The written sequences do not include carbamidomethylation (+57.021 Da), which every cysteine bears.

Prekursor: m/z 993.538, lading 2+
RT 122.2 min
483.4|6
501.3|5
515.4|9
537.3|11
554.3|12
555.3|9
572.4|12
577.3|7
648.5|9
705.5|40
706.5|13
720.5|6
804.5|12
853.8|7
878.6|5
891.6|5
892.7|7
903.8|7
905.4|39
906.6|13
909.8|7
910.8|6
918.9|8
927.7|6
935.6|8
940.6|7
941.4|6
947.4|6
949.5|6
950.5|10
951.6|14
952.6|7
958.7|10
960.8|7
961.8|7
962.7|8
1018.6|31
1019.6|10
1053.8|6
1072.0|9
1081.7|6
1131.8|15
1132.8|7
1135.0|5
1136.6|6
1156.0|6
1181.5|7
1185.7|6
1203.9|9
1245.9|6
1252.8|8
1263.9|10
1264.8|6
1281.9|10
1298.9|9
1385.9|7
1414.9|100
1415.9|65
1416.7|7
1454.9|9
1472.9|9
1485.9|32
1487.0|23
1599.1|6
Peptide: TATNIAPWILTVGASTVDR (99%)
Modified residues: none; Theoretical neutral mass: 1985.0582 Da; Share of listed intensity explained: 66%; Cleavages seen: 10 of 18; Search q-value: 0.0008; Peptide ends: one end was not made by the enzyme; Order not fixed by the main ion series: T1-N4, P7-W8, S15-R19
Marked peaks: y13 1414.9 | y13 isotope 1415.9 | y7 705.5 | y9 905.4 | y14 1485.9 | y10 1018.6 | y14 isotope 1487.0 | y11 1131.8 | b9-NH3 951.6 | y9 isotope 906.6 | y7 isotope 706.5 | b6 572.4 | b6-H2O 554.3 | y8 804.5 | y10 isotope 1019.6 | b12-H2O 1263.9 | b12 1281.9 | b9-H2O 950.5 | y6 648.5 | a9 940.6 | y5 577.3 | y11 isotope 1132.8 | b9-NH3 isotope 952.6 | b10 1081.7 | y15 1599.1 | b5-H2O 483.4 | b5 501.3

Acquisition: organism=Arabidopsis thaliana. Conditions of this sample: strain: Col-0; material: whole seedlings; genotype: wild type; treatment: GFP-Trap pull-down; time: 2 weeks; medium: half-strength MS agar; extract: GFP-Trap co-immunoprecipitate, in-gel trypsin digest. Digestion enzyme: trypsin. For these measurements the instrument was LTQ Orbitrap Velos and fragmentation was done by CID. Fragments were measured at unit resolution, so match them within 0.5 m/z.